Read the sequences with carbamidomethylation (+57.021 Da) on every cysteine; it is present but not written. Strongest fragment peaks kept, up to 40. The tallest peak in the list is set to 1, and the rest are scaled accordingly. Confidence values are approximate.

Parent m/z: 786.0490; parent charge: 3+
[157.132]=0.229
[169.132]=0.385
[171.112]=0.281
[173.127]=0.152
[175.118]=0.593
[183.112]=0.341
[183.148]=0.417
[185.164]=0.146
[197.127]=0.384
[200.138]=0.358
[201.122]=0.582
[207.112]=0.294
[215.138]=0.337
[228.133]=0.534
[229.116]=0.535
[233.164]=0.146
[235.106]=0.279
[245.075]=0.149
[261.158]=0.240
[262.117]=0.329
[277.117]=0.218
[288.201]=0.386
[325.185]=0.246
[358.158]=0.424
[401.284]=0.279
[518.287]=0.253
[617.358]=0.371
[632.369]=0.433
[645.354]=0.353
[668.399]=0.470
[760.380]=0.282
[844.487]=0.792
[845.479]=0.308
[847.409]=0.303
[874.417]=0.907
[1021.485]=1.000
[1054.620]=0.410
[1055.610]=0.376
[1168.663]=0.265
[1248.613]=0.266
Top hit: LDEVEDFLFNLFNDEDIIR (very high)
Modified residues: none
Formula: C107H158N24O36
Monoisotopic mass: 2355.1271 Da
Precursor error: -0.8 ppm
Matched intensity: 37%
Backbone bonds with an ion: 10 of 18
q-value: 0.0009
Neutral mass: 2355.125 Da
Order taken from the database: L1-D2, V4-F9, N10-L11, E15-D16
Annotated peaks: 175.118 y1+, 288.201 y2+, 401.284 y3+, 645.354 y5+, 760.380 y6+, 874.417 y7+, 1021.485 y8+, 1248.613 y10+, 229.116 b2+, 358.158 b3+, 201.122 a2+

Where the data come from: For digestion, trypsin was used. The mass spectrometer used for acquisition was Q Exactive.